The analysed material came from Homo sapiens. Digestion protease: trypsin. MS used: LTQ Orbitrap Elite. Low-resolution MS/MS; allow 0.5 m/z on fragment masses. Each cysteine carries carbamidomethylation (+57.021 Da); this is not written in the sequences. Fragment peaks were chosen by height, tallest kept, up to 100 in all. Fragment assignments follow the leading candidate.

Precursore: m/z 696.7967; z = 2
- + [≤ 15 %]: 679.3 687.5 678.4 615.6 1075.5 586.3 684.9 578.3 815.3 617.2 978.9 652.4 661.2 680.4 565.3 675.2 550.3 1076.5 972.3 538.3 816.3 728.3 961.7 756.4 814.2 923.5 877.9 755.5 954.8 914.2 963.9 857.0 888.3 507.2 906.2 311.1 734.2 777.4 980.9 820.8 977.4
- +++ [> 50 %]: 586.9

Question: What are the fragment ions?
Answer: b5 at 578.3, y9++ at 586.9, prec-H2O++ at 687.5, y6 at 815.3, y6 M+1 at 816.3, y8 at 1075.5, y8 M+1 at 1076.5

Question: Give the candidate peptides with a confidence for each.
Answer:
1. YGPPYSCEQCK[Label:2H(4)] (very high, 99%)

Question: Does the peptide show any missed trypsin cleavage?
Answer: None were missed.

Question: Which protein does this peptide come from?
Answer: Protein FAM76A (FAM76A, Q8TAV0), residues 95 to 105.